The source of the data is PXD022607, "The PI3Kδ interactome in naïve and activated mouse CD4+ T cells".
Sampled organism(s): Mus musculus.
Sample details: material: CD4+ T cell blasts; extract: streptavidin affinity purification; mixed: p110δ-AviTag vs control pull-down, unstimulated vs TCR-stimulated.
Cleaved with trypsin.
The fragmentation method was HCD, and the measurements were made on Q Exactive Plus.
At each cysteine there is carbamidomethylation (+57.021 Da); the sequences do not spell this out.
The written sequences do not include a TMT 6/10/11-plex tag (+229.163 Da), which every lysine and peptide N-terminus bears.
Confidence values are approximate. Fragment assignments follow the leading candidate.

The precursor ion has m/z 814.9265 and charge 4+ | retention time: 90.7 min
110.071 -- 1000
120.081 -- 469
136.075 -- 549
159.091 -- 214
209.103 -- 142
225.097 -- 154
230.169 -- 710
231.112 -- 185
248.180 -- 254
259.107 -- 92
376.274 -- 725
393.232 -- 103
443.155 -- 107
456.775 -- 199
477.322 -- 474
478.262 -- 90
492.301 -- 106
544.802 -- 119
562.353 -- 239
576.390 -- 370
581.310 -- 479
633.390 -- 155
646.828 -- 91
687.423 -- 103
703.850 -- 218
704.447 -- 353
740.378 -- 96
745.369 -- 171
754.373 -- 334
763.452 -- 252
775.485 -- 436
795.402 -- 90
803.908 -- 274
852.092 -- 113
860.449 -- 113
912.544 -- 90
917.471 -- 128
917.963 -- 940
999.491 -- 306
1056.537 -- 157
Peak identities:
376.274  y1
477.322  y2
576.390  y3
704.447  y4
775.485  y5
912.544  y6
456.775  y6++
581.310  b6++
646.828  b7++
703.850  b8++
754.373  b9++
803.908  b10++
860.449  b11++
917.963  b12++
999.491  b13++
687.423  y4-NH3
745.369  b9-H2O++
795.402  b10-NH3++
209.103  HA internal
225.097  SH internal
110.071  H immonium
120.081  F immonium
136.075  Y immonium
230.169  cleaved tag
Leading candidate: EENKSDMNTVLN[+0.9840]YIFSHAQVTK
Est. probability: 90%
Calculated monoisotopic mass: 3255.7054 Da; Error: -8.7 ppm; Bonds covered: 14 of 21; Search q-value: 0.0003; Protein: Acetyl-CoA carboxylase 1 (Acaca, Q5SWU9); Species: Mus musculus; Residues whose order the peaks leave open: E1-D6, I14-S16